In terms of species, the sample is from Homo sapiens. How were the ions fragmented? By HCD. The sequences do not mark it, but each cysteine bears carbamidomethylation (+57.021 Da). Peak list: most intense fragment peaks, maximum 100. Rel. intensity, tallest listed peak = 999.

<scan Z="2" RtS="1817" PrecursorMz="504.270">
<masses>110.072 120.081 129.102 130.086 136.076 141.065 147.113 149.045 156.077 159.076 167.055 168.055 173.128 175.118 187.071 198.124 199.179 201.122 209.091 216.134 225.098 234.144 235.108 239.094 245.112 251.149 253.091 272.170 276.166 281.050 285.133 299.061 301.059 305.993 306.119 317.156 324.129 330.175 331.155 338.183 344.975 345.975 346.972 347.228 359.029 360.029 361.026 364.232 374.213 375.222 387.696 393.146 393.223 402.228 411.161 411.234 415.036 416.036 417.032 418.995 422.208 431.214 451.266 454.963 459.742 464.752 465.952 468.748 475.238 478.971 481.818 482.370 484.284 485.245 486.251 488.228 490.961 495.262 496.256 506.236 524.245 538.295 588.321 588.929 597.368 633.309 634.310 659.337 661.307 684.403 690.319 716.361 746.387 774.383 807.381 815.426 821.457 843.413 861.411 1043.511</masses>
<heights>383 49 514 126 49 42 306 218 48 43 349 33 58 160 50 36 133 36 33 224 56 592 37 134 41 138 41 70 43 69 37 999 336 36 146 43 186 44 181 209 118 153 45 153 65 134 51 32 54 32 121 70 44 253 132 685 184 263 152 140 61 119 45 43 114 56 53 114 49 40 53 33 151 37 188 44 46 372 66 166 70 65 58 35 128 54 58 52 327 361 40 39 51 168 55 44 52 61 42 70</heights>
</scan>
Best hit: ADHSLHLSK
Est. probability: 90%
Modified residues: none
Elemental formula: C43H70N14O14
Monoisotopic mass: 1006.5196 Da
Protein match: Peroxiredoxin-4 (PRDX4, Q13162)
Organism: Homo sapiens
Order not shown by the fragments: none
Ions assigned:
411.23 y7²⁺
234.14 y2
129.10 y1-H2O
110.07 H immonium
495.26 precursor-H2O²⁺
684.40 y6
661.31 b6
147.11 y1
402.23 y7-H2O²⁺
216.13 y2-H2O
338.18 internal-HSL
324.13 b3
331.16 b6²⁺
774.38 b7
506.24 b5-H2O
347.23 y3
484.28 y4
306.12 b3-H2O
251.15 internal-LH
411.16 b4
597.37 y5
130.09 y1-NH3
387.70 b7²⁺
431.21 b8²⁺
468.75 y8²⁺
459.74 y8-H2O²⁺
524.25 b5
393.15 b4-H2O
422.21 b8-H2O²⁺
843.41 b8-H2O
173.13 internal-SL-CO
225.10 internal-HS
633.31 a6
821.46 y7
746.39 a7
187.07 b2
475.24 internal-HSLH
451.27 internal-SLHL
159.08 a2
861.41 b8
253.09 internal-DH
201.12 internal-SL
364.23 internal-LHL